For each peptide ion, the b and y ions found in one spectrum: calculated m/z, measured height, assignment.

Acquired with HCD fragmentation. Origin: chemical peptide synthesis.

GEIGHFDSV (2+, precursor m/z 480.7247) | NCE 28
118.086 649 y1
187.071 919 b2
205.118 509 y2
300.155 50 b3
320.145 40 y3
357.177 10 b4
387.693 230 y7++
422.185 40 b8++
467.214 50 y4
494.236 180 b5
604.273 210 y5
641.304 150 b6
661.294 769 y6
756.331 689 b7
774.378 999 y7
843.363 739 b8

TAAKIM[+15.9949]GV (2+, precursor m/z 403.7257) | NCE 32
118.086 130 y1
173.092 679 b2
175.108 180 y2
244.129 30 b3
322.143 490 y3
372.224 70 b4
435.227 290 y4
485.308 70 b5
563.322 270 y5
632.344 40 b6
634.359 999 y6
689.365 40 b7
705.396 350 y7

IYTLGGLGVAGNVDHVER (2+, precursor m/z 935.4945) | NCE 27
175.119 609 y1
277.155 170 b2
378.202 390 b3
540.289 370 y4
605.329 170 b6
633.333 150 y12++
655.316 260 y5
661.844 230 y13++
746.897 350 y15++
754.384 140 y6
797.421 819 y16++
874.503 130 b9
878.952 180 y17++
925.449 569 y8
996.486 999 y9
1095.554 280 y10
1152.576 889 y11
1265.660 210 y12
1322.681 300 y13
1379.703 440 y14
1492.787 100 y15
1593.834 140 y16

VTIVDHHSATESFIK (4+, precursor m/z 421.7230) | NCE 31
147.113 999 y1
201.123 480 b2
247.652 50 y4++
260.197 629 y2
297.156 150 b8+++
314.207 80 b3
401.714 80 b7++
407.265 320 y3
445.230 160 b8++
480.749 180 b9++
494.297 729 y4
510.261 90 y9++
578.791 360 y10++
623.340 240 y5
636.304 140 y11++
665.362 539 b6
685.839 290 y12++
724.388 140 y6
882.457 280 y8
1019.516 180 y9

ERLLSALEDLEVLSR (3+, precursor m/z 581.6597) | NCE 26
175.119 70 y1
237.655 20 y4++
262.151 340 y2
286.151 10 b2
335.698 50 b6++
358.719 60 y6++
375.235 480 y3
392.240 90 b7++
399.235 10 b3
416.232 10 y7++
456.761 80 b8++
474.303 719 y4
480.753 20 y8++
512.319 100 b4
514.275 260 b9++
537.295 20 y9++
570.817 90 b10++
599.351 80 b5
603.346 999 y5
635.338 120 b11++
670.388 629 b6
684.872 30 b12++
716.430 230 y6
783.472 430 b7
831.457 460 y7
912.515 160 b8
960.500 230 y8
1027.542 500 b9
1073.584 10 y9
1140.626 70 b10
1269.668 70 b11
1368.737 10 b12

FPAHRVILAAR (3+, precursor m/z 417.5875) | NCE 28
175.119 81 y1
245.128 58 b2
317.193 46 y3
399.769 35 y7++
411.243 23 b7++
430.277 93 y4
468.299 314 y8++
503.817 988 y9++
543.361 35 y5
552.343 999 y10++
642.430 23 y6

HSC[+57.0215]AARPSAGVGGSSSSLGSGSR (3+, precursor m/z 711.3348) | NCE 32
175.119 40 y1
225.098 310 b2
342.156 30 b6++
463.226 100 y5
498.227 40 b10++
547.762 110 b11++
576.272 50 b12++
604.783 40 b13++
648.299 50 b14++
663.342 80 y7
683.304 50 b6
750.374 80 y8
778.847 30 b17++
837.406 70 y9
838.919 90 y19++
874.438 120 y20++
924.438 60 y10
954.453 579 y21++
981.460 70 y11
997.969 999 y22++
1038.481 170 y12
1194.571 20 y14
1449.693 40 y17